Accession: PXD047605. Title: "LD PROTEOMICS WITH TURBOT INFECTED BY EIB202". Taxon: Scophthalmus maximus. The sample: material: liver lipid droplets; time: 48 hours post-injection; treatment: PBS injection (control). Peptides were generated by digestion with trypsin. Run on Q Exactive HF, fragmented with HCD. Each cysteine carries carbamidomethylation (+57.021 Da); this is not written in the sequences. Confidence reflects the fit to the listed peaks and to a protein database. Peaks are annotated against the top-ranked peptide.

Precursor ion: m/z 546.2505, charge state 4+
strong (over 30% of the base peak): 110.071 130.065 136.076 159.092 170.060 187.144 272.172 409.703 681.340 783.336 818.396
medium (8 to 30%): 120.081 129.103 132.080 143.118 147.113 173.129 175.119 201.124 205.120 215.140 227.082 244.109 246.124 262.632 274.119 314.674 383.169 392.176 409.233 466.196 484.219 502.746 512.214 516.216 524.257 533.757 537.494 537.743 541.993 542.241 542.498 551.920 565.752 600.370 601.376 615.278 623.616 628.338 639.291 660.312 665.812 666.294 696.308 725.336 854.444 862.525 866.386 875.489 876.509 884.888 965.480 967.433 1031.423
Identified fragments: y1 = 175.119; y2 = 272.172; y3 = 409.233; y3 2+ = 205.120; y4 = 524.257; y4 2+ = 262.632; y5 = 639.291; y6 = 696.308; y7 = 783.336; y7 2+ = 392.176; y9 = 1031.423; y9 2+ = 516.216; y10 2+ = 565.752; y11 2+ = 615.278; y12 2+ = 665.812; y14 3+ = 551.920; y15 2+ = 884.888; b2 = 244.109; y7-H2O 2+ = 383.169; y9-CH4SO 2+ = 484.219; y13-H2O 2+ = 725.336; precursor-NH3 4+ = 541.993; Imm-H = 110.071; Imm-W = 159.092; precursor-NH3 4+ isotope = 542.241
Peptide candidates:
1. WGAVDWHTVVTM(+15.99)SGDDHPR (confidence 0.99)
Theoretical neutral mass: 2180.9698 Da